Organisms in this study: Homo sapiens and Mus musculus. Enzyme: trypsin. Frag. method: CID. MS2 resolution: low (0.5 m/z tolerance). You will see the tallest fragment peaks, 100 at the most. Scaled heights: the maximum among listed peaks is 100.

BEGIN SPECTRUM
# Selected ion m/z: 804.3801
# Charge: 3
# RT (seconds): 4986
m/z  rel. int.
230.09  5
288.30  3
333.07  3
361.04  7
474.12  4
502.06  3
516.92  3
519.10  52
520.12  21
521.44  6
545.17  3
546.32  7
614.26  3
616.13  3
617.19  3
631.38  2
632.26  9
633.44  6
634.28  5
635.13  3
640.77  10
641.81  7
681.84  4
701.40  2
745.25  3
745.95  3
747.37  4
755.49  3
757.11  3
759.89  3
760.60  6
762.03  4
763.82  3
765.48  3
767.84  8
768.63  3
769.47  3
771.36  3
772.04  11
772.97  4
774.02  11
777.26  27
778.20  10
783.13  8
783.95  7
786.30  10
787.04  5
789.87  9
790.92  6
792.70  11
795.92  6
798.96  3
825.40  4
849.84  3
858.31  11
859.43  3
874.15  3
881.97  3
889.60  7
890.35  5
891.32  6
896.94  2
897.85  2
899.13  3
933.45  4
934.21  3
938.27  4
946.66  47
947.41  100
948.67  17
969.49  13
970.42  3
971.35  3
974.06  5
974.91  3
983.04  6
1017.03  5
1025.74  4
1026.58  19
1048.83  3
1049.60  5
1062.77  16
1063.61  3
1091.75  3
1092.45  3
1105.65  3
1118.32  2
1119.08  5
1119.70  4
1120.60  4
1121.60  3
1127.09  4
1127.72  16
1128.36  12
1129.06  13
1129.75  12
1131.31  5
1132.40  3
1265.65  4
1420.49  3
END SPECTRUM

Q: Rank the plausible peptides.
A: [TMT6plex]-MIASPEGSETMREEDAC[Carbamidomethyl]LR
Certainty: 99%
Alternative assignments: none found

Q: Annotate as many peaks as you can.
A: 947.41 = b15²⁺, 519.10 = y4, 777.26 = y13²⁺, 520.12 = y4 isotope, 1062.77 = b17²⁺, 969.49 = y17²⁺, 858.31 = b6, 640.77 = y10²⁺, 632.26 = b4, 361.04 = b1, 890.35 = y15²⁺, 1131.31 = b9, 1119.08 = b18²⁺, 474.12 = b2, 745.25 = y6-H2O, 859.43 = b6 isotope, 333.07 = a1, 545.17 = b3, 1132.40 = b9 isotope, 614.26 = b4-H2O

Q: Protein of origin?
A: Erythrocyte membrane protein band 4.1 like 1 (Epb41l1, E9PV14, Mus musculus), residues 632 to 650.